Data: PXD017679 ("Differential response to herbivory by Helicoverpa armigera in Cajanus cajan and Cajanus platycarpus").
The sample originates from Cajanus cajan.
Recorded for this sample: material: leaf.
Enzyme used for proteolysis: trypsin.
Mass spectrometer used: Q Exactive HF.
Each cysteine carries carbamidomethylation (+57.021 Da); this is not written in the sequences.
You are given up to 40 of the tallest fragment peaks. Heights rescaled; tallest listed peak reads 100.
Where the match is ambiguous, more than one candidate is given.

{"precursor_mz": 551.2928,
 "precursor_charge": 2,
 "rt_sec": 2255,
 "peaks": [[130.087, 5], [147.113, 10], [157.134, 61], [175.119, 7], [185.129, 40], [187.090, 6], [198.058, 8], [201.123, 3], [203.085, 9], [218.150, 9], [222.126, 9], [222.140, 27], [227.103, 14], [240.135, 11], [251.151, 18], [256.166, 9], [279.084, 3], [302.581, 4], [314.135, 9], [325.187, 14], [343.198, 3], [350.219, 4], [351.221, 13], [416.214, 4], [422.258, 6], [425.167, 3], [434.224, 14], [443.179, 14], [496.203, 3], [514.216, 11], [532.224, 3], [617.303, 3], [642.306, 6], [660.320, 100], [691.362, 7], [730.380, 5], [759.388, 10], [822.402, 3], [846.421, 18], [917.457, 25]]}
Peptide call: ALASVPESEAK (confident)
Modified residues: none; Chemical formula: C47H80N12O18; Calculated monoisotopic mass: 1100.5714 Da; Precursor error: -0.3 ppm; Matched intensity: 71%; Cleavages seen: 7 of 10; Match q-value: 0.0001; Source protein: Spermidine synthase (KK1_009078, A0A151TS38); Location: 36-46; Stretches of unproven order: A1-L2, P6-E7, S8-E9
Peak assignments:
130.087 y1-NH3
147.113 y1
157.134 a2
185.129 b2
201.123 y2-NH3
218.150 y2
227.103 int(PE)
256.166 b3
314.135 int(PES)
325.187 b4-H2O
343.198 b4
416.214 y4-H2O
434.224 y4
443.179 int(PESE)
514.216 int(PESEA)
642.306 y6-H2O
660.320 y6
759.388 y7
846.421 y8
917.457 y9